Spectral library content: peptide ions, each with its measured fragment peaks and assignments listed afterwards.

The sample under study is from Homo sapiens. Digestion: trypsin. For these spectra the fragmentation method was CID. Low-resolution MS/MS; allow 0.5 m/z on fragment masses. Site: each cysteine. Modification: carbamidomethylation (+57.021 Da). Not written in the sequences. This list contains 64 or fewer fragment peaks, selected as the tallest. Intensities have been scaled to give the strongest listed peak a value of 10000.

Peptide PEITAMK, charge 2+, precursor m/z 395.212
129.05,464 <y1-H2O>
130.00,482 <y1-NH3>
147.03,843 <y1>
199.04,2389 <a2>
200.13,170
227.07,3860 <b2>
228.06,241
232.09,150
260.08,120
278.11,445 <y2>
312.06,128
340.16,1086 <b3>
341.26,209
349.16,458 <y3>
350.19,151 <y3 isotope>
351.30,122
359.15,116
360.16,133
362.23,123
364.39,135
367.22,205
373.33,195
376.23,386
377.21,922
378.18,337
379.28,118
380.42,116
383.00,142
384.63,533
385.43,541
386.31,1935 <prec-H2O++>
417.31,111
423.24,177
439.35,316
441.09,281 <b4>
450.23,2107 <y4>
451.23,299 <y4 isotope>
484.29,127
494.29,458 <b5-H2O>
512.29,1071 <b5>
513.26,217 <b5 isotope>
530.28,189
542.03,159
545.34,240 <y5-H2O>
563.32,10000 <y5>
564.32,2112 <y5 isotope>
567.32,622
568.31,115
615.31,191
625.31,356 <b6-H2O>
643.31,724 <b6>
644.41,174 <b6 isotope>
661.33,251
674.33,223 <y6-H2O>
692.38,3806 <y6>
693.36,925 <y6 isotope>
Confidence in the match: 99%